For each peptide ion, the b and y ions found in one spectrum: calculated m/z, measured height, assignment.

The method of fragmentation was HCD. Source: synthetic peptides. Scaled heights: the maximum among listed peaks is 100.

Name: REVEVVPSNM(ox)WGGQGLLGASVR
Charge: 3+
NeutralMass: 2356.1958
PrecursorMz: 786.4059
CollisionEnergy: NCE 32
mz: [712.399, 1014.569, 489.278, 772.468, 602.362, 613.330, 957.548, 1200.648, 1157.562, 579.285, 514.262, 175.119, 823.409, 1010.527, 361.219, 900.526, 896.484, 715.446, 432.257, 274.187, 405.229]
ab: [100, 55, 32, 31, 29, 26, 22, 18, 15, 14, 13, 12, 12, 12, 10, 8, 6, 6, 5, 3, 3]
ann: ["b(6)", "y(11)", "y(5)", "y(8)", "y(6)", "b(5)", "y(10)", "y(12)", "b(10)", "b(10) 2+", "b(4)", "y(1)", "y(16) 2+", "b(9)", "y(3)", "y(9)", "b(8)", "y(7)", "y(4)", "y(2)", "b(7) 2+"]

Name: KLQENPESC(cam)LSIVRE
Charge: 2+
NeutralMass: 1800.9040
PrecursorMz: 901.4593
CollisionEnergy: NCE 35
mz: [1189.588, 963.493, 1303.631, 603.346, 1432.674, 499.287, 370.245, 876.461, 304.162, 716.430, 1092.535, 403.230, 613.330, 242.186, 595.298, 1286.604, 516.314, 1560.732, 839.426, 827.933, 780.870, 1199.573, 1673.816, 643.806, 926.458, 710.383, 1086.488, 1399.689]
ab: [100, 34, 28, 16, 15, 13, 13, 12, 11, 11, 10, 10, 10, 10, 9, 7, 7, 3, 2, 2, 1, 1, 1, 1, 1, 1, 1, 1]
ann: ["y(10)", "y(8)", "y(11)", "y(5)", "y(12)", "b(4)", "b(3)", "y(7)", "y(2)", "y(6)", "y(9)", "y(3)", "b(5)", "b(2)", "y(10) 2+", "b(11)", "y(4)", "y(13)", "b(7)", "b(14) 2+", "y(13) 2+", "b(10)", "y(14)", "b(11) 2+", "b(8)", "b(6)", "b(9)", "b(12)"]

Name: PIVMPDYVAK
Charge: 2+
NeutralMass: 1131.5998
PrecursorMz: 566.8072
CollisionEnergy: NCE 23
mz: [922.470, 211.144, 692.361, 310.213, 823.402, 441.253, 1035.554, 480.282, 218.150, 653.333, 147.113, 518.281, 915.464, 986.502, 816.396, 317.218, 595.309, 412.205, 538.306, 461.739, 346.684]
ab: [100, 77, 45, 43, 37, 18, 8, 6, 4, 3, 3, 2, 2, 2, 1, 1, 1, 1, 1, 1, 1]
ann: ["y(8)", "b(2)", "y(6)", "b(3)", "y(7)", "b(4)", "y(9)", "y(4)", "y(2)", "b(6)", "y(1)", "y(9) 2+", "b(8)", "b(9)", "b(7)", "y(3)", "y(5)", "y(7) 2+", "b(5)", "y(8) 2+", "y(6) 2+"]

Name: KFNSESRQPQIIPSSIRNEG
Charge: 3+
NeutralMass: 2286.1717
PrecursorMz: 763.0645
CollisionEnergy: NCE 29
mz: [763.410, 859.427, 658.341, 1006.511, 1080.046, 601.799, 714.883, 762.374, 430.217, 841.453, 949.490, 972.511, 1085.595, 905.974, 276.171, 489.244, 537.770, 588.310, 977.480, 675.342, 849.421, 1315.675, 390.214, 1310.706, 486.759, 425.214, 606.288, 797.937, 1202.591, 655.857, 906.984, 319.125, 693.320]
ab: [100, 52, 25, 22, 21, 20, 18, 16, 10, 8, 8, 8, 4, 3, 3, 3, 2, 2, 2, 2, 1, 1, 1, 1, 1, 1, 1, 1, 1, 1, 1, 1, 1]
ann: ["b(13) 2+", "y(8)", "b(11) 2+", "y(18) 2+", "y(19) 2+", "b(10) 2+", "b(12) 2+", "y(7)", "y(8) 2+", "y(15) 2+", "y(17) 2+", "y(9)", "y(10)", "y(16) 2+", "b(2)", "b(8) 2+", "b(9) 2+", "y(5)", "b(8)", "y(6)", "b(7)", "b(11)", "b(3)", "y(12)", "y(9) 2+", "b(7) 2+", "b(5)", "y(14) 2+", "b(10)", "y(12) 2+", "b(16) 2+", "y(3)", "b(6)"]

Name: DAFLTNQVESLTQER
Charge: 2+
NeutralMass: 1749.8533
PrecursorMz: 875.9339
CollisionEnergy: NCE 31
mz: [862.427, 334.140, 1304.644, 961.495, 1203.596, 733.384, 533.268, 1089.553, 187.071, 1417.728, 432.220, 646.352, 447.224, 175.119, 304.162, 548.271, 790.373, 662.314, 889.441, 709.368, 602.302, 1564.797, 652.826, 545.280, 1018.484]
ab: [100, 98, 81, 74, 64, 58, 39, 32, 21, 18, 17, 17, 16, 16, 12, 11, 9, 4, 4, 2, 1, 1, 1, 1, 1]
ann: ["y(7)", "b(3)", "y(11)", "y(8)", "y(10)", "y(6)", "y(4)", "y(9)", "b(2)", "y(12)", "y(3)", "y(5)", "b(4)", "y(1)", "y(2)", "b(5)", "b(7)", "b(6)", "b(8)", "y(12) 2+", "y(10) 2+", "y(13)", "y(11) 2+", "y(9) 2+", "b(9)"]

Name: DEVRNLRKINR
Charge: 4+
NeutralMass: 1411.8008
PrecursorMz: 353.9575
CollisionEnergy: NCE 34
mz: [390.251, 433.265, 357.228, 289.162, 457.288, 402.246, 175.119, 400.267, 530.341, 343.725, 245.077, 562.830, 265.674, 267.180, 305.195, 201.627, 614.289]
ab: [100, 35, 23, 15, 14, 10, 10, 9, 6, 5, 3, 2, 2, 1, 1, 1, 1]
ann: ["y(9) 3+", "y(10) 3+", "y(8) 3+", "y(2)", "y(7) 2+", "y(3)", "y(1)", "y(6) 2+", "y(4)", "y(5) 2+", "b(2)", "b(9) 2+", "y(4) 2+", "y(6) 3+", "y(7) 3+", "y(3) 2+", "b(5)"]